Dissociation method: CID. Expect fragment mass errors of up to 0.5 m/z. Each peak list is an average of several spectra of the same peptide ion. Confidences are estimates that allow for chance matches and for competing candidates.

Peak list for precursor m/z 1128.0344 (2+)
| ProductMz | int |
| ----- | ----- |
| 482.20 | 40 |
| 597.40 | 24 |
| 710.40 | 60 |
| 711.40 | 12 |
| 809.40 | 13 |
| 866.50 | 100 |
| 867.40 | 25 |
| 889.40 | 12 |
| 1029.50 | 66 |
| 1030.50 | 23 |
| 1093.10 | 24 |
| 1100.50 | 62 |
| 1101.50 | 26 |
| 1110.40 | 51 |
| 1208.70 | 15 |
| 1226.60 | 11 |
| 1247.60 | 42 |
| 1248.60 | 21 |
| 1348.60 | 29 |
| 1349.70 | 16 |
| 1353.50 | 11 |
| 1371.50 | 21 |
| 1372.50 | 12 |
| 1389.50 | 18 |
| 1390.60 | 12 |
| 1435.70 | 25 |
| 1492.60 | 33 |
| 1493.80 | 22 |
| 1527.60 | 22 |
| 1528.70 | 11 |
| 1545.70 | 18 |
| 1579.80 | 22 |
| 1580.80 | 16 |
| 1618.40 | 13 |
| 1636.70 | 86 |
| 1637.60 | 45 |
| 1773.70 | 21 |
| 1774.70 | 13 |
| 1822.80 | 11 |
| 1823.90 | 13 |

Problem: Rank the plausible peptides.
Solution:
1) GDLFSVGSGSTFAYGVLDSGYR: very high

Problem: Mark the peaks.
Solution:
y4: 482.20
y5: 597.40
y6: 710.40
y6 M+1: 711.40
y7: 809.40
y8: 866.50
y8 M+1: 867.40
b10-H2O: 889.40
y9: 1029.50
y9 M+1: 1030.50
y10: 1100.50
y10 M+1: 1101.50
b13: 1226.60
y11: 1247.60
y11 M+1: 1248.60
y12: 1348.60
y12 M+1: 1349.70
b14: 1389.50
b14 M+1: 1390.60
y13: 1435.70
y14: 1492.60
b16-H2O: 1527.60
b16-H2O M+1: 1528.70
b16: 1545.70
y15: 1579.80
y15 M+1: 1580.80
y16: 1636.70
y16 M+1: 1637.60
b18: 1773.70
b18 M+1: 1774.70
y18: 1822.80
y18 M+1: 1823.90

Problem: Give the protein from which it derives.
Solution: Probable proteasome subunit beta type-5 (pts1, P30655), residues 184 to 205.

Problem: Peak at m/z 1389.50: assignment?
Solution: m/z 1389.50 is assigned as b14, that is, the first 14 residues (GDLFSVGSGSTFAY), charge 1+.

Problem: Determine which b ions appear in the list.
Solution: b13, b14, b16 and b18.

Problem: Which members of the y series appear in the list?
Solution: y4, y5, y6, y7, y8, y9, y10, y11, y12, y13, y14, y15, y16 and y18.